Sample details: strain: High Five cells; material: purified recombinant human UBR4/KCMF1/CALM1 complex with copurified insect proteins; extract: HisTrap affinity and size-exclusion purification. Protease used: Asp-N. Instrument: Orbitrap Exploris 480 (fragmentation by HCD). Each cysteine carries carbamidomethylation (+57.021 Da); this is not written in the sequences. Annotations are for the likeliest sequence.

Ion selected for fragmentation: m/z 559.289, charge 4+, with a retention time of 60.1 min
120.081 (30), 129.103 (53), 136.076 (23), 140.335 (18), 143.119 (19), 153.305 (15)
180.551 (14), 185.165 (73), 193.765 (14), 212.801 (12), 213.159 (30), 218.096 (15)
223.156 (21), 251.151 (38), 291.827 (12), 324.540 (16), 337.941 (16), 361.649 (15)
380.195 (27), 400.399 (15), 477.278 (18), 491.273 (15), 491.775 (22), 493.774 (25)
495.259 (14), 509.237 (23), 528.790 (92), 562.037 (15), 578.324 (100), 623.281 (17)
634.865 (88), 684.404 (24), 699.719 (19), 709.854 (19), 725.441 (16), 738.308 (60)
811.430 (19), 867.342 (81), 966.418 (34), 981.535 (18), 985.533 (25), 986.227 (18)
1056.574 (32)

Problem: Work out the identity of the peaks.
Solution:
120.081: imm F
185.165: int VL-CO
213.159: int VL
223.156: a2
251.151: b2
380.195: b3
509.237: b4
528.790: y11²⁺
578.324: y12²⁺
623.281: b5
634.865: y13²⁺
684.404: y14²⁺
738.308: b6
867.342: b7
966.418: b8
985.533: y10
1056.574: y11

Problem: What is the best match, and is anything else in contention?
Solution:
1. HIEENDEVLVAGFGRKGHAVG (99%)

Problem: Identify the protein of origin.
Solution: Small ribosomal subunit protein uS12 (LOC113494599, A0A7E5VKI7), residues 93 to 113.

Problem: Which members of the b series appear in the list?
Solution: b2, b3, b4, b5, b6, b7 and b8.

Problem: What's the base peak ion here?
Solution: That peak, m/z 578.324, is y12²⁺: the last 12 residues (VAGFGRKGHAVG), charge 2+.

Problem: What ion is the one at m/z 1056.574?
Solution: It is y11 at m/z 1056.574: the last 11 residues (AGFGRKGHAVG), charge 1+.